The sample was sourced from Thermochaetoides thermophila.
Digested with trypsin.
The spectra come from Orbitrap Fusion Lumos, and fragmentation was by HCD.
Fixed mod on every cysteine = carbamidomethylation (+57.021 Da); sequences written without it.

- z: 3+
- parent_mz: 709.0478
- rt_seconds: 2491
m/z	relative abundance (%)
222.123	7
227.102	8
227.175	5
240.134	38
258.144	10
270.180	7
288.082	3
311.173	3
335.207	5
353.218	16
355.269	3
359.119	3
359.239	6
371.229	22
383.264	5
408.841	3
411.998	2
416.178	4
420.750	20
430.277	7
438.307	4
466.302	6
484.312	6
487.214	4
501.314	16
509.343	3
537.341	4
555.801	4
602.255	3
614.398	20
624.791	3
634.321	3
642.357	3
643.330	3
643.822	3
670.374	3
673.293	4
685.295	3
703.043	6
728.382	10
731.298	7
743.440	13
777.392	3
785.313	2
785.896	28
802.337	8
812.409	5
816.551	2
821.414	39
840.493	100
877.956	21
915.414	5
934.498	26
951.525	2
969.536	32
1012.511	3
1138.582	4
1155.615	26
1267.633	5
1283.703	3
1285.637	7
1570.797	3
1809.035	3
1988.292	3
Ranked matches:
- EKLLAN[+0.9840]GDKWEPELAAAIR: confident
Theoretical neutral mass: 2124.1215 Da; Mass error: +0.0 ppm; Explained intensity: 85%; Backbone bonds with an ion: 14 of 18; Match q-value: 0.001; Observed mass: 2124.122 Da; Stretches of unproven order: E1-K2, G7-D8, A17-R19
Marked peaks: y3 +AIR = 359.239 | y4 +A = 430.277 | y5 +A = 501.314 | y6 +L = 614.398 | y7 +E = 743.440 | y8 +P = 840.493 | y8++ = 420.750 | y9 +E = 969.536 | y10 +W = 1155.615 | y11 +K = 1283.703 | y11++ = 642.357 | y13++ +GD = 728.382 | y14 +N[+0.9840] = 1570.797 | y14++ = 785.896 | y15++ +A = 821.414 | y16++ +L = 877.956 | y17++ +L = 934.498 | b2 +EK = 258.144 | b3 +L = 371.229 | b4 +L = 484.312 | b6 +AN[+0.9840] = 670.374 | b11 = 1285.637 | b11++ = 643.330 | y9-H2O = 951.525 | y15-H2O++ = 812.409 | b2-H2O = 240.134 | b3-H2O = 353.218 | b4-H2O = 466.302 | b5-H2O = 537.341 | b10-H2O = 1138.582 | b11-H2O = 1267.633 | b11-H2O++ = 634.321 | precursor-H2O+++ = 703.043 | int(EP) = 227.102 | int(LL) = 227.175 | int(N[+0.9840]GD) = 288.082 | int(KLL) = 355.269 | int(AN[+0.9840]GD) = 359.119 | int(N[+0.9840]GDK) = 416.178